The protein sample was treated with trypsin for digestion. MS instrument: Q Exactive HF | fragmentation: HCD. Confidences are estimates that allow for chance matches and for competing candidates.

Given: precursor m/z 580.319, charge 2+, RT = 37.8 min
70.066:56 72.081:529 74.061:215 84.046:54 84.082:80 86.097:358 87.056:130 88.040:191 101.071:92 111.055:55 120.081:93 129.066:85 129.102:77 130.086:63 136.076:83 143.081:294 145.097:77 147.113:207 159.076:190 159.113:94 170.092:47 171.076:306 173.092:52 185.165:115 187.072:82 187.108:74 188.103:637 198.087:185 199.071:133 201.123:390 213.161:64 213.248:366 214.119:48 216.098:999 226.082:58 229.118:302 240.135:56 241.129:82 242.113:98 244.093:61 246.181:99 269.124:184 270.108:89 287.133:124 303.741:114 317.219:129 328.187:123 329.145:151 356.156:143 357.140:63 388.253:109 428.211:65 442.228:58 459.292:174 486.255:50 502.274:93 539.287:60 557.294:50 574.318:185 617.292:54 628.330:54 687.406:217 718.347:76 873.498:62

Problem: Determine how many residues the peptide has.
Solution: 12 residues in total.

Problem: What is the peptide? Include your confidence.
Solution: NTASVIDAAAVK
Confidence: almost certain, 99%
Other contenders: none

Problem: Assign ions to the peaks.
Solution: 147.113 = y(1), 246.181 = y(2), 317.219 = y(3), 388.253 = y(4), 459.292 = y(5), 574.318 = y(6), 687.406 = y(7), 873.498 = y(9), 216.098 = b(2), 287.133 = b(3), 129.102 = y(1)-H2O, 130.086 = y(1)-NH3, 557.294 = y(6)-NH3, 198.087 = b(2)-H2O, 199.071 = b(2)-NH3, 269.124 = b(3)-H2O, 270.108 = b(3)-NH3, 356.156 = b(4)-H2O, 357.140 = b(4)-NH3, 87.056 = a(1), 188.103 = a(2), 143.081 = int(AA), 145.097 = int(TA-CO), 159.076 = int(AS), 159.113 = int(SV-CO), 173.092 = int(TA), 185.165 = int(VI-CO), 187.072 = int(DA), 187.108 = int(SV), 201.123 = int(ID-CO), 213.161 = int(VI), 214.119 = int(AAA), 229.118 = int(ID), 328.187 = int(VID), 329.145 = int(DAAA), 72.081 = imm V, 74.061 = imm T, 84.082 = imm K-NH3, 86.097 = imm L/I, 88.040 = imm D

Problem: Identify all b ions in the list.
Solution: b2 and b3.

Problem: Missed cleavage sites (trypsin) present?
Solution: Missed cleavages: none.